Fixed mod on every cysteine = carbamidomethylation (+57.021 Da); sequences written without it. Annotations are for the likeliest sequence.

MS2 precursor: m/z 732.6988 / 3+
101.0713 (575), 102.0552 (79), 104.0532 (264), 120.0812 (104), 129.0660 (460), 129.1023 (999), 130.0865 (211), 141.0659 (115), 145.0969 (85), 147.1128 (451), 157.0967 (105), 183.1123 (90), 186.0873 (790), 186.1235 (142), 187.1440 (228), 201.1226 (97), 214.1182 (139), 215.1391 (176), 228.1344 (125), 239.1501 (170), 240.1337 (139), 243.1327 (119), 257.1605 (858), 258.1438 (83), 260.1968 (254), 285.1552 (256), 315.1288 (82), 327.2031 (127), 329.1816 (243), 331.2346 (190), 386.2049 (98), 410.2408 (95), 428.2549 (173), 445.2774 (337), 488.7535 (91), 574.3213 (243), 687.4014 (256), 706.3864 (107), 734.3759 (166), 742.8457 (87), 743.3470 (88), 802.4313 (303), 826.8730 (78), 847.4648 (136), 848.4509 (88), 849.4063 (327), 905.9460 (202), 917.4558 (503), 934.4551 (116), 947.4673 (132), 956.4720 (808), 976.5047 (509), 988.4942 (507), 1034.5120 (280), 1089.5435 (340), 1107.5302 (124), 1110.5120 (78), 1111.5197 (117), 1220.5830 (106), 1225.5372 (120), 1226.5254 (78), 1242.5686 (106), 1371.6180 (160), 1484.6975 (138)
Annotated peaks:
mz,ion
147.1128,y1+ +K
260.1968,y2+ +L
331.2346,y3+ +A
445.2774,y4+ +N
574.3213,y5+ +E
687.4014,y6+ +L
802.4313,y7+ +D
917.4558,y8+ +D
988.4942,y9+ +A
1089.5435,y10+ +T
1220.5830,y11+ +M
1371.6180,y12+ +E[Cation:Na]
1484.6975,y13+ +L
742.8457,y13++
849.4063,y15++ +NV
905.9460,y16++ +L
956.4720,y17++ +T
1034.5120,y19++ +GV
129.0660,b2+ +GA
186.0873,b3+ +G
285.1552,b4+ +V
386.2049,b5+ +T
976.5047,b10+
129.1023,y1-H2O+
130.0865,y1-NH3+
428.2549,y4-NH3+
947.4673,y17-H2O++
101.0713,a2+
257.1605,a4+
157.0967,int GV
183.1123,int VT-H2O
186.1235,int NV-CO
187.1440,int TL-CO
201.1226,int VT
214.1182,int NV
215.1391,int TL
228.1344,int LN
240.1337,int GVT-H2O
243.1327,int LE
258.1438,int GVT
315.1288,int ENA
327.2031,int LNV
329.1816,int TLN
102.0552,imm(E)
104.0532,imm(M)
743.3470,y13++ 13C
Shortlist:
1) GAGVTLNVLEMTADDLENALK + a sodium ion in place of a proton (+21.982 Da) (site open) - fairly confident, 90%

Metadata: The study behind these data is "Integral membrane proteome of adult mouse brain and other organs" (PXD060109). Sample organism: Mus musculus. The sample: genotype: wild type; material: bladder; extract: integral membrane fraction (carbonate-extracted); time: adult. Proteins were digested with trypsin.